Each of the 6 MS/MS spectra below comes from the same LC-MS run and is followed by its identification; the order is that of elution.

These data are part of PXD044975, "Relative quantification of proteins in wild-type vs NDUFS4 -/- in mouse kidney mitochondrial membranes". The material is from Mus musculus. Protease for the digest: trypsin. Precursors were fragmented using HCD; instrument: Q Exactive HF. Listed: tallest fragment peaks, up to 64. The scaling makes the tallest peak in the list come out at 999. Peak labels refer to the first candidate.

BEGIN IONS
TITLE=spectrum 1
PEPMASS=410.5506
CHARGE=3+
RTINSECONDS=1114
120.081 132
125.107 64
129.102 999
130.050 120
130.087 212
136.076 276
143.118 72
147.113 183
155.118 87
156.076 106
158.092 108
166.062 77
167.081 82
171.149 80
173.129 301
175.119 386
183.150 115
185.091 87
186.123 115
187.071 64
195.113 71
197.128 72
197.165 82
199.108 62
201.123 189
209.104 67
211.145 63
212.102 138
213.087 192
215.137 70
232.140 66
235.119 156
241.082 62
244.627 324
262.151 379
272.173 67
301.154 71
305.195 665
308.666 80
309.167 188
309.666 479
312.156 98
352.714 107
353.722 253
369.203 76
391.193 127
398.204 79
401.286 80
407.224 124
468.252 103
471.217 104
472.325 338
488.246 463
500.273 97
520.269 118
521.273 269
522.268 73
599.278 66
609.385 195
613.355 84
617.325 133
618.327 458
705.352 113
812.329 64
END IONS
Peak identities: y1 at 175.12, y2 at 262.15, y3 at 391.19, y4 at 488.25, y4++ at 244.63, b4 at 500.27, b5 at 613.36, y1-NH3 at 158.09, y4-NH3 at 471.22, y5-H2O at 599.28
Rank 1: KLEELEPESR
Assignment confidence: confident, 99%
Also possible: none found
Precursor mass error: +0.0 ppm; Intensity explained: 20%; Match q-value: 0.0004; Precursor neutral mass: 1228.630 Da

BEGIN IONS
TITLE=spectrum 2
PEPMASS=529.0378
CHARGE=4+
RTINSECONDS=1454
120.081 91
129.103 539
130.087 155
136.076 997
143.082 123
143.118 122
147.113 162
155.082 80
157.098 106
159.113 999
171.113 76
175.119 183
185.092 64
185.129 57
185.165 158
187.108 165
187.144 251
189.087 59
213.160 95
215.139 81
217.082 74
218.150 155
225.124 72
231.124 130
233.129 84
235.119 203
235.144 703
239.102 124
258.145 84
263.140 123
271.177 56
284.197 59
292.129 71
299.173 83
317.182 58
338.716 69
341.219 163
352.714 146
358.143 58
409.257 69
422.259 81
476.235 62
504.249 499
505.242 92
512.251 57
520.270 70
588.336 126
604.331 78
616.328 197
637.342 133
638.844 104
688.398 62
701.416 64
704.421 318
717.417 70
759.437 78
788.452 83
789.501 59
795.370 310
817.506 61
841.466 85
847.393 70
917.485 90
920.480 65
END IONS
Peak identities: y1 at 147.11, y2 at 218.15, y4 at 476.24, y5 at 604.33, y6 at 717.42, y7 at 788.45, y11++ at 638.84, b2 at 187.11, y1-H2O at 129.10, y1-NH3 at 130.09, b9-NH3 at 917.49, a2 at 159.11, int(ASV) at 258.15, int(VAI) at 284.20, int(VQA) at 299.17, imm. Y at 136.08
Rank 1: SVQASVKHPYEVAIKEEAK
Assignment confidence: probable, 90%
Also possible: none found
Precursor mass error: +0.3 ppm; Intensity explained: 39%; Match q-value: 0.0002; Precursor neutral mass: 2112.122 Da

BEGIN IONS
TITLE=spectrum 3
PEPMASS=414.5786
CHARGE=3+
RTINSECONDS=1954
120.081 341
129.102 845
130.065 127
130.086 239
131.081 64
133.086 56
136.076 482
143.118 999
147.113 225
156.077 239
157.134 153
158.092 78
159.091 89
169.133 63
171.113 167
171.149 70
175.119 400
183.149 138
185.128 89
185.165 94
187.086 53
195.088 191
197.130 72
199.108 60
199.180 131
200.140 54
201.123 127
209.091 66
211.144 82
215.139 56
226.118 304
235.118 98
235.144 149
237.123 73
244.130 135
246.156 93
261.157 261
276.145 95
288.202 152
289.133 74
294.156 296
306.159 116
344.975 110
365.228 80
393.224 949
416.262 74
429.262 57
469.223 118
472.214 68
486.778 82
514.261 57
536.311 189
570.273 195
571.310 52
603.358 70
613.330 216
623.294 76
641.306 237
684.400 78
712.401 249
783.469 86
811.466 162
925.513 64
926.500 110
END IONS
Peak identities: y1 at 147.11, y2 at 261.16, y2++ at 131.08, y7++ at 429.26, y8++ at 486.78, y9++ at 536.31, b2 at 171.11, y1-H2O at 129.10, y1-NH3 at 130.09, y2-NH3 at 244.13, y5-NH3 at 571.31, y6-NH3 at 684.40, a2 at 143.12, int(DRLE) at 514.26
Rank 1: GLVDRLEVVNK
Assignment confidence: confident, 99%
Also possible: none found
Precursor mass error: +0.0 ppm; Intensity explained: 31%; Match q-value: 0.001; Precursor neutral mass: 1240.714 Da

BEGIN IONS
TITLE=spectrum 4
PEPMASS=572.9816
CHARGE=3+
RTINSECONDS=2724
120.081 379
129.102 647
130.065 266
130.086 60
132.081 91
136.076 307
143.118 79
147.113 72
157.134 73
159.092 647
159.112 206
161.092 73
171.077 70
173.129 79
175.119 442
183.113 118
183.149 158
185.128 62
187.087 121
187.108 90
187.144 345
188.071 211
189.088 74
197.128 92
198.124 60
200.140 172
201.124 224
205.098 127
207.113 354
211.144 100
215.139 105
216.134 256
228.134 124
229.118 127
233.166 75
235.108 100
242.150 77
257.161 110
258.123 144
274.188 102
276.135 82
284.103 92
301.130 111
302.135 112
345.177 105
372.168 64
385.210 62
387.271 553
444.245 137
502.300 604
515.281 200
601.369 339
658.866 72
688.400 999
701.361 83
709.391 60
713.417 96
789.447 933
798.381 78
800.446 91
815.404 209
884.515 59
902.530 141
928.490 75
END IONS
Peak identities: y1 at 175.12, y2 at 274.19, y3 at 387.27, y4 at 502.30, y5 at 601.37, y6 at 688.40, y7 at 789.45, y8 at 902.53, b2 at 216.13, b3 at 345.18, b4 at 444.25, b5 at 515.28, b6 at 701.36, b7 at 815.40, b8 at 928.49, y2-NH3 at 257.16, y8-H2O at 884.52, b2-H2O at 198.12, b7-NH3 at 798.38, int(SV-CO) at 159.11, int(TS-CO) at 161.09, int(TS-H2O) at 171.08, int(SV) at 187.11, int(LT-CO) at 187.14, int(TS) at 189.09, int(LT-H2O) at 197.13, int(NL-CO) at 200.14, int(EV-CO) at 201.12, int(LT) at 215.14, int(NL) at 228.13, int(EV) at 229.12, int(AW) at 258.12, int(WN) at 301.13, int(SVD) at 302.14, int(AWN) at 372.17, imm. W at 159.09
Rank 1: SKEVAWNLTSVDLVR
Assignment confidence: confident, 99%
Also possible: none found
Precursor mass error: +1.4 ppm; Intensity explained: 67%; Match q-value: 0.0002; Precursor neutral mass: 1715.923 Da

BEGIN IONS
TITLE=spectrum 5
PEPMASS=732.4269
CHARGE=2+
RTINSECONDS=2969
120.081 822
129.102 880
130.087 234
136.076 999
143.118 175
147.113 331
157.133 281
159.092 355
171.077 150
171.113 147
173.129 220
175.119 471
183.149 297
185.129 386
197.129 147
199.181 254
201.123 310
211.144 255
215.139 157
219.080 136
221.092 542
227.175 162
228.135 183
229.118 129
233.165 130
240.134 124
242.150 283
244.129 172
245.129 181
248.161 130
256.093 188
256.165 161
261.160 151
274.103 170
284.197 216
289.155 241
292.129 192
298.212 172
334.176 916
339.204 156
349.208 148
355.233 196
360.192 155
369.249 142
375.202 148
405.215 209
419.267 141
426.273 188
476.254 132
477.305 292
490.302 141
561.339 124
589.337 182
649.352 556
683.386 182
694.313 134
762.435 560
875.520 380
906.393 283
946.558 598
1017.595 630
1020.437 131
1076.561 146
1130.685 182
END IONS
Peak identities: y1 at 147.11, y2 at 248.16, y3 at 349.21, y4 at 477.31, y6 at 649.35, y7 at 762.44, y8 at 875.52, y9 at 946.56, y10 at 1017.60, y11 at 1130.69, b2 at 221.09, b3 at 334.18, b6 at 589.34, y1-H2O at 129.10, y1-NH3 at 130.09, a6 at 561.34, int(LAA) at 256.17, int(GLL) at 284.20, int(LLA) at 298.21, int(GLLA) at 355.23, int(LLAA) at 369.25, imm. Y at 136.08
Rank 1: YGLLAAILGDKTTK
Assignment confidence: confident, 99%
Also possible: none found
Precursor mass error: -0.2 ppm; Intensity explained: 49%; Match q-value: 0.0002; Precursor neutral mass: 1462.839 Da

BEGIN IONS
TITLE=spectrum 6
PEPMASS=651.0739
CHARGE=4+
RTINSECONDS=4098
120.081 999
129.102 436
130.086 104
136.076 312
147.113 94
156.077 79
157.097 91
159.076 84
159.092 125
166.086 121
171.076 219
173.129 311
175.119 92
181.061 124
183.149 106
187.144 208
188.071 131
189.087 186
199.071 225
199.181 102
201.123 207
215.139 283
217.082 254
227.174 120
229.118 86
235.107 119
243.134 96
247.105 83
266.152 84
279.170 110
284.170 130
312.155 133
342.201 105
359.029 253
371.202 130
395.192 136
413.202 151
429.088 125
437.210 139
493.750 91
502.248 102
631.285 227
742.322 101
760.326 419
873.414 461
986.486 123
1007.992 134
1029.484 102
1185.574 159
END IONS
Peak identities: y1 at 147.11, y2 at 284.17, y3 at 371.20, y4 at 502.25, y5 at 631.29, y6 at 760.33, y7 at 873.41, y7++ at 437.21, y8 at 986.49, y8++ at 493.75, y17++ at 1007.99, b2 at 217.08, y1-H2O at 129.10, y1-NH3 at 130.09, y6-H2O at 742.32, b2-H2O at 199.07, b3-H2O at 312.16, b4-H2O at 413.20, a2 at 189.09
Rank 1: ESLTGVDVLREEASEILEEMSHK
Assignment confidence: probable, 90%
Also possible: none found
Precursor mass error: +1.0 ppm; Intensity explained: 41%; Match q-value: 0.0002; Precursor neutral mass: 2600.266 Da